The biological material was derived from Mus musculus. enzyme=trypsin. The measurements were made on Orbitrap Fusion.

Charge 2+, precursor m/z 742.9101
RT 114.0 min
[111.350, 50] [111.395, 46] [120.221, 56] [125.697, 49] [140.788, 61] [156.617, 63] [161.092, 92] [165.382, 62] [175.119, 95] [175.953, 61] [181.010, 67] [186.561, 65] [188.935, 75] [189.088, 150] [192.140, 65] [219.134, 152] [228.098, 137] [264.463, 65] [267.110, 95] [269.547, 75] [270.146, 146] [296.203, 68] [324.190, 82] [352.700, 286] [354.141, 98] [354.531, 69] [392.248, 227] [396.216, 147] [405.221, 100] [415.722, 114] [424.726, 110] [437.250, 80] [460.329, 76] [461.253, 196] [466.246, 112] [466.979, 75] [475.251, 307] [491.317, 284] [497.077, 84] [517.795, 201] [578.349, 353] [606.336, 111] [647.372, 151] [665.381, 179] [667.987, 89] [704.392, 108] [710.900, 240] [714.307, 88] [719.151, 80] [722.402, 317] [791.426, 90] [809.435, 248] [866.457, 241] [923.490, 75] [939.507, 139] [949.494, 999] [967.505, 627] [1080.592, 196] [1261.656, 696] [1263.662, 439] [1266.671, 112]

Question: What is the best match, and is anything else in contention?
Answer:
  (tmtpro)-SVSSGSGTLVSTV | 99%

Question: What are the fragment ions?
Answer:
* 219.134 = y2
* 392.248 = b1
* 491.317 = b2
* 578.349 = b3
* 665.381 = b4
* 722.402 = b5
* 809.435 = b6
* 866.457 = b7
* 967.505 = b8
* 1080.592 = b9
* 647.372 = b4-H2O
* 704.392 = b5-H2O
* 791.426 = b6-H2O
* 949.494 = b8-H2O
* 939.507 = a8
* 161.092 = internal-ST-CO
* 189.088 = internal-ST